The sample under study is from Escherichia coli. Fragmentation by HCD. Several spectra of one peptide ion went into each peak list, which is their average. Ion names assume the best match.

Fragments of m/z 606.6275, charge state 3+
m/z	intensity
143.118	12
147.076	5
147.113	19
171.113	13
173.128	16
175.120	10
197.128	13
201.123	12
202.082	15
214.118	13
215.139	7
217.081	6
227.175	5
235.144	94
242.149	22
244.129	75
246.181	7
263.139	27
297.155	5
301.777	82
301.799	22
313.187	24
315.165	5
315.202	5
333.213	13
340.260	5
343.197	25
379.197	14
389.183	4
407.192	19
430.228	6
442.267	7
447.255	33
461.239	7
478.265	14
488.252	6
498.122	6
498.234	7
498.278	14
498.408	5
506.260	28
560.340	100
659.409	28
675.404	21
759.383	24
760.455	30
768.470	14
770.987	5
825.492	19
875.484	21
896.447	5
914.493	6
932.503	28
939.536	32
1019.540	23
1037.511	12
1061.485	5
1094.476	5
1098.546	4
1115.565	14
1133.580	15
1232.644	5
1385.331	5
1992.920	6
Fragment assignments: 147.113 y1; 173.128 TV-CO internal; 201.123 TV internal; 202.082 NS internal; 214.118 VN internal; 217.081 DT internal; 235.144 a2; 246.181 y2; 263.139 b2; 297.155 LNS-H2O internal; 313.187 VVN internal; 315.165 LNS internal; 315.202 y3-H2O; 333.213 y3; 389.183 b4-H3PO4; 430.228 y4-NH3; 447.255 y4; 488.252 b5-H3PO4; 560.340 y5; 659.409 y6; 760.455 y7; 875.484 y8; 914.493 y9-H2O; 932.503 y9; 1019.540 y10; 1061.485 b11-H3PO4; 1115.565 y11-H2O; 1133.580 y11; 1232.644 y12
Best match: VYS[+79.9663]GVVNSGDTVLNSVK
Assignment confidence: 75%
Other candidates: VYSGVVNS[+79.9663]GDTVLNSVK (confidence 25%)
The site of the modification is ambiguous.
Species: Escherichia coli